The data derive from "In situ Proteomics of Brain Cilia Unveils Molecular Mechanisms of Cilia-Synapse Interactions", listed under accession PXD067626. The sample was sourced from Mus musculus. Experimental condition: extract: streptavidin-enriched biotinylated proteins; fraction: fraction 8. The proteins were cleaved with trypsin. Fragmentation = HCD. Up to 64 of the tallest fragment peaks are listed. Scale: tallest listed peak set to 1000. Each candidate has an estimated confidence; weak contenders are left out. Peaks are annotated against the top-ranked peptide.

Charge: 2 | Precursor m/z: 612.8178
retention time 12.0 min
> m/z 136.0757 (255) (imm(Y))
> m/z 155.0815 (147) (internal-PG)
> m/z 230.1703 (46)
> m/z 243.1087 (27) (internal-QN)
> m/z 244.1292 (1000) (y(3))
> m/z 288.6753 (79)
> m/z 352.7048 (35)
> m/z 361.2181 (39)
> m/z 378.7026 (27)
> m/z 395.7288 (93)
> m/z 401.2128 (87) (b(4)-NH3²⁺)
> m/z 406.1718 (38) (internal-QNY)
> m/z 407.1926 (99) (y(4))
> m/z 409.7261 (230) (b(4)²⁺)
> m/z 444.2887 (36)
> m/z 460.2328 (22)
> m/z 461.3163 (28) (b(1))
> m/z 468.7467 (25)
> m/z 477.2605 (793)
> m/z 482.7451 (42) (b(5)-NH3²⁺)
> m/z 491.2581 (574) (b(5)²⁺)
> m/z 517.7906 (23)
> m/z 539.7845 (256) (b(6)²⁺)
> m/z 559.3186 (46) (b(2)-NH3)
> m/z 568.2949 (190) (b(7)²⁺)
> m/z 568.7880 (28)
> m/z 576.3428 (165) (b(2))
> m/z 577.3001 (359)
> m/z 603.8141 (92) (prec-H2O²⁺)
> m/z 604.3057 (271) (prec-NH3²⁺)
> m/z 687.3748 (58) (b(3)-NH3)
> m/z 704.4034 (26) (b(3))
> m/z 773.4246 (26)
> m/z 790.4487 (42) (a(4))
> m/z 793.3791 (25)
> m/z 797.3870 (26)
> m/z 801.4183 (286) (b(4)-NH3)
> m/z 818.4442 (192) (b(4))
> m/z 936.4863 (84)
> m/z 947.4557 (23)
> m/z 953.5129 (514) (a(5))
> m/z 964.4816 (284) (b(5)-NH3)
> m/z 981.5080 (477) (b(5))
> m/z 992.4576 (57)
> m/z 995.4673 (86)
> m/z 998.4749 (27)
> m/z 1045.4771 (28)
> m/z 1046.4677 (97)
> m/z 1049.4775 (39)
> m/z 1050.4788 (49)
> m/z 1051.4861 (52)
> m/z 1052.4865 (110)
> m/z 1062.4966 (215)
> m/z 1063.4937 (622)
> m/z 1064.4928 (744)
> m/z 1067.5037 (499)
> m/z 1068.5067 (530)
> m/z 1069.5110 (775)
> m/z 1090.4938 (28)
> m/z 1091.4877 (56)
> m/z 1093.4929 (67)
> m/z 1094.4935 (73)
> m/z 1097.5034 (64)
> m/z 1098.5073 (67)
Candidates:
  [+304.2071]-RDQNYPGA | 0.99
Molecular formula: C46[13C]7H82N14[15N]2O17; Theoretical neutral mass: 1223.6219 Da; Mass error: -0.7 ppm; Explained intensity: 47%; Backbone bonds with an ion: 7 of 7; Order not shown by the fragments: none